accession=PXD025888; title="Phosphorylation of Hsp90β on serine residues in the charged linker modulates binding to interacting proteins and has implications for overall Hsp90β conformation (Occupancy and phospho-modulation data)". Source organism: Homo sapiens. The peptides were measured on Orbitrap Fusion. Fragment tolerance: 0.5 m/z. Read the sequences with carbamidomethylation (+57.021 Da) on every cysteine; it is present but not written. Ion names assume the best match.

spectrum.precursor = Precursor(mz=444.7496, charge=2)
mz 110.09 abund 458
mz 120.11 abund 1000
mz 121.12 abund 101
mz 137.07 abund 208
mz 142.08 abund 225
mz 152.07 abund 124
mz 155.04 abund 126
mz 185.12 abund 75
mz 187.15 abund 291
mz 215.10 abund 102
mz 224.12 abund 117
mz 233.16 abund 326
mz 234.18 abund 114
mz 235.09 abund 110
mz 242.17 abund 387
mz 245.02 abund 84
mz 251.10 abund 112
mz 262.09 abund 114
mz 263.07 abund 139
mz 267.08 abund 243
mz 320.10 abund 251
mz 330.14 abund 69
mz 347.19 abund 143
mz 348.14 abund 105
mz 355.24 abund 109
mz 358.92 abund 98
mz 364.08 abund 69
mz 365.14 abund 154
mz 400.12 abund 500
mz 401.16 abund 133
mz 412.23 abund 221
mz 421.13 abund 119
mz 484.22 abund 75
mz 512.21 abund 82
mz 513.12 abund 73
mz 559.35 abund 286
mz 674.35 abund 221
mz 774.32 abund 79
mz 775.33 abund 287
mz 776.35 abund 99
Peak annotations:
155.04  y1 +K[+8.0142]
242.17  y2 +S
355.24  y3 +L
412.23  y4 +G
559.35  y5 +F
674.35  y6 +D
775.33  y7 +T
215.10  b2 +IT
330.14  b3 +D
137.07  y1-H2O
224.12  y2-H2O
187.15  a2
120.11  imm F
776.35  y7 13C
Possible peptides:
* ITDFGLSK[+8.0142] - 0.50
* LTDFGLSK[+8.0142] - 0.50
Mass alone cannot separate the I and L versions.
Precursor neutral mass: 887.485 Da